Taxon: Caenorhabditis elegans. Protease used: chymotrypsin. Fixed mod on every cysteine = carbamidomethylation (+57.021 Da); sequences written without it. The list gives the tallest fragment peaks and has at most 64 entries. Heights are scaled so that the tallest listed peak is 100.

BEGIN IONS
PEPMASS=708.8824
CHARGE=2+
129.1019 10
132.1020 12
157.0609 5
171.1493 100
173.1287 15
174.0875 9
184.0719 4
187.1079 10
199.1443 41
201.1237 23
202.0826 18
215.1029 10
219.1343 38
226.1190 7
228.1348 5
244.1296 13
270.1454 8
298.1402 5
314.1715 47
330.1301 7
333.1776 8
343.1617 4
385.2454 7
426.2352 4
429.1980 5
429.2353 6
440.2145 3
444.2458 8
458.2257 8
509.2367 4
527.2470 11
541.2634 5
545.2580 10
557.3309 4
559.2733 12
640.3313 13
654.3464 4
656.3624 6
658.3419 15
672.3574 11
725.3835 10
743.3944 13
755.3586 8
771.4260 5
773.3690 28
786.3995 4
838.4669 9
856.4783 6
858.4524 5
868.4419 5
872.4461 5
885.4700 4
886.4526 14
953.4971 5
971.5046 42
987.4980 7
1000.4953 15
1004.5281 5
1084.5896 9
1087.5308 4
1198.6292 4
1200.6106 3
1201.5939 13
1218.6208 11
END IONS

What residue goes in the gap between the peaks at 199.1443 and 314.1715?
The spacing of 115.0272 matches aspartate (D), whose residue mass is 115.0269.

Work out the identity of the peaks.
132.10 -> y1 +L; 219.13 -> y2 +S; 333.18 -> y3 +N; 1004.53 -> y9; 1218.62 -> y11 +DV; 199.14 -> b2 +VV; 314.17 -> b3 +D; 656.36 -> b6 +VDK; 743.39 -> b7 +S; 856.48 -> b8 +I; 971.50 -> b9 +D; 1084.59 -> b10 +I; 1198.63 -> b11 +N; 201.12 -> y2-18; 429.24 -> y4-17; 987.50 -> y9-17; 1200.61 -> y11-18; 1201.59 -> y11-17; 725.38 -> b7-18; 838.47 -> b8-18; 953.50 -> b9-18; 171.15 -> a2; 174.09 -> internal NS-28; 184.07 -> internal NS-18; 187.11 -> internal VD-28; 202.08 -> internal NS; 215.10 -> internal VD; 228.13 -> internal IN; 244.13 -> internal DK; 330.13 -> internal DVD; 343.16 -> internal DIN; 429.20 -> internal VDVD; 444.25 -> internal DKSI; 458.23 -> internal DVDK

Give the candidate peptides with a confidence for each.
VVDVDKSIDINSL
How sure: 99%
Alternative assignments: none found

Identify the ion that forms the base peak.
At m/z 171.1493 the ion is a2, which denotes the first 2 residues (VV), charge 1+, minus CO.

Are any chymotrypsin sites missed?
There are none.

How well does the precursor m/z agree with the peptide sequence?
Compared with the calculated m/z (708.8827), the error amounts to -0.4 ppm.

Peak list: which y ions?
y1, y2, y3, y9 and y11.